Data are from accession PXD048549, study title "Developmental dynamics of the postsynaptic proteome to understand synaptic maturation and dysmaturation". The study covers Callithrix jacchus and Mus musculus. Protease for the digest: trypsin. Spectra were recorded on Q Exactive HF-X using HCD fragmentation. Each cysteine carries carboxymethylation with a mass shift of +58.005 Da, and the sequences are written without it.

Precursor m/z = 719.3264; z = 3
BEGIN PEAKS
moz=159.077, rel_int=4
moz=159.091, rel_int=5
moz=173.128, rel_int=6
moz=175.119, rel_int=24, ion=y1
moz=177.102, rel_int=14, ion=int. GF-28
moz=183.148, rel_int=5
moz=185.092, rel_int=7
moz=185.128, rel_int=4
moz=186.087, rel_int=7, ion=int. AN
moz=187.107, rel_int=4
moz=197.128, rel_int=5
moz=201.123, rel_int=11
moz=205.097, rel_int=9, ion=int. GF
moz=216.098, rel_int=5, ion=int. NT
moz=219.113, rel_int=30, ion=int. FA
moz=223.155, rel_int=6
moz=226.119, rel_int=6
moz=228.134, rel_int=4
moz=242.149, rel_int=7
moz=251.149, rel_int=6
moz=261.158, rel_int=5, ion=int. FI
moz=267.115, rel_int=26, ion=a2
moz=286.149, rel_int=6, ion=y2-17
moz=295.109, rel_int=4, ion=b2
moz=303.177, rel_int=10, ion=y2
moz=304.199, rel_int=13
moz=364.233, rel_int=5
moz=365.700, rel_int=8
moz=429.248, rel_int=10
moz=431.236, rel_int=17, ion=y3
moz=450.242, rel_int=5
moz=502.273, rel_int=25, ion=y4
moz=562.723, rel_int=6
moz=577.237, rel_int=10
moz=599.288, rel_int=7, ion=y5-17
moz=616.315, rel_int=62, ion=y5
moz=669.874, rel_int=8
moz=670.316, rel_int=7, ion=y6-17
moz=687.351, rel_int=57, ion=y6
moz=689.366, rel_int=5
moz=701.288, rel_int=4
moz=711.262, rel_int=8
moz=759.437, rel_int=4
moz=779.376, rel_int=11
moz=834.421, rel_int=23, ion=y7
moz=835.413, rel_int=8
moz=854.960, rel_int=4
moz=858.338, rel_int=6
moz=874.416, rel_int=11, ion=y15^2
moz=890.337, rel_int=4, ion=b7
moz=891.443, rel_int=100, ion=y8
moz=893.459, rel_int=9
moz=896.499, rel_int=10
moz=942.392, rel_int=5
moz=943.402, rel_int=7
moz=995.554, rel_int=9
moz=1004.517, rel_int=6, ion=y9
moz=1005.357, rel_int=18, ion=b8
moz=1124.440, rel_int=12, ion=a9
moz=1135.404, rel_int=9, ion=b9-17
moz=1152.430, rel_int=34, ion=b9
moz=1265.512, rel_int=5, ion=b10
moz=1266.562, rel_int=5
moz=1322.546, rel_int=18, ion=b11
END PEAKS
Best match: YMNTNHEDFIGFANAQQR (99%)
PTMs: none | Elemental formula: C93H134N28O30S | Calculated monoisotopic mass: 2154.9541 Da | Intensity explained: 70% | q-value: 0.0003 | Cleavage: one end was not made by the enzyme | Order not shown by the fragments: Y1-M2, T4-E7